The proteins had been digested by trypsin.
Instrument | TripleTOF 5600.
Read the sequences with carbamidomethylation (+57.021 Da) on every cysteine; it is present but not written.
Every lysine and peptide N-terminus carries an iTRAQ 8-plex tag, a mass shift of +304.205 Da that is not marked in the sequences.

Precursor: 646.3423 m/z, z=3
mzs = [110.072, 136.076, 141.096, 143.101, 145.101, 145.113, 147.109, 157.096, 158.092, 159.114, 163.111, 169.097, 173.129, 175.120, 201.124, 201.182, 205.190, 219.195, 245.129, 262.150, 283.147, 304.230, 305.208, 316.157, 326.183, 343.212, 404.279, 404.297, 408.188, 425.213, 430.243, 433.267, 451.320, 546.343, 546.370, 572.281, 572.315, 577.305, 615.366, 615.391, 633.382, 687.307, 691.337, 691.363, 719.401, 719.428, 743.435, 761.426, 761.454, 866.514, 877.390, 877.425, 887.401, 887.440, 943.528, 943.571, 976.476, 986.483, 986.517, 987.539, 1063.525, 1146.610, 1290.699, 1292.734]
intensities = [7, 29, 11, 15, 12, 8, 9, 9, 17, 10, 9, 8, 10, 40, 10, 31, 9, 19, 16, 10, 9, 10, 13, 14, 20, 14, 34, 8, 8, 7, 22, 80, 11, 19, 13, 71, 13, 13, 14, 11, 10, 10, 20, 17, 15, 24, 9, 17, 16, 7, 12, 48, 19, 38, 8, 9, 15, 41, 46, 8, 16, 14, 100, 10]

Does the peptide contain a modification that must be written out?
None.

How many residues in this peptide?
15 residues long.

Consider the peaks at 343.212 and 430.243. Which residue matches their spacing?
Observed difference: 87.031. Matching residue: serine (S). Residue mass: 87.032.

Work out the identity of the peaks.
175.12 -> y(1); 343.21 -> y(3); 430.24 -> y(4); 577.31 -> y(5); 691.36 -> y(6); 877.43 -> y(8); 976.48 -> y(9); 1063.53 -> y(10); 433.27 -> b(1); 633.38 -> b(3); 761.45 -> b(4); 158.09 -> y(1)-17; 326.18 -> y(3)-17; 615.37 -> b(3)-18; 743.44 -> b(4)-18; 943.57 -> b(6)-18

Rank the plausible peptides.
QISQLSVGENFSPAR
Posterior probability: 0.99

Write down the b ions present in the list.
b1, b3 and b4.

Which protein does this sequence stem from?
Stress-response A/B barrel domain-containing protein (Ahy_A01g001696, A0A445EPH2), residues 196 to 210; the same sequence is also encoded elsewhere (other genes: 1).